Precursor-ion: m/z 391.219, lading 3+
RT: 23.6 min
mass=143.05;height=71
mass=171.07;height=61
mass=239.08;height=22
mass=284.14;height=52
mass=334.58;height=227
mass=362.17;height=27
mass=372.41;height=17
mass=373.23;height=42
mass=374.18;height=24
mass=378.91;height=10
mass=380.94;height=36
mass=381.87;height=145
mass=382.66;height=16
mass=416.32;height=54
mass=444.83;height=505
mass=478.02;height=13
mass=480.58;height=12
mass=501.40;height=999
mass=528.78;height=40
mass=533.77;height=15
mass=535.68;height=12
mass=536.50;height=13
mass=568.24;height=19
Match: GIIGASEGSKPR - fairly confident
Chemical formula: C49H86N16O17 | Theoretical neutral mass: 1170.6357 Da | Cleavages seen: 4 of 11 | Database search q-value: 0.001
Fragment matches:
143.05,a2+
171.07,b2+
284.14,b3+
334.58,y10+++ or b8-H2O++
380.94,y7++
416.32,y8++
444.83,y9++
501.40,y10++

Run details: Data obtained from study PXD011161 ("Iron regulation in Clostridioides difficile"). The sample material stems from Clostridioides difficile 050-P50-2011. Recorded for this sample: material: cells (cytoplasmic proteome); genotype: wild type; treatment: high iron; dose: 15 µM iron; time: exponential growth phase; medium: Clostridium difficile minimal medium (CDMM). The peptides come from proteins digested with trypsin. MS2 spectra: CID, acquired on LTQ Orbitrap Elite. Expect fragment mass errors of up to 0.5 m/z.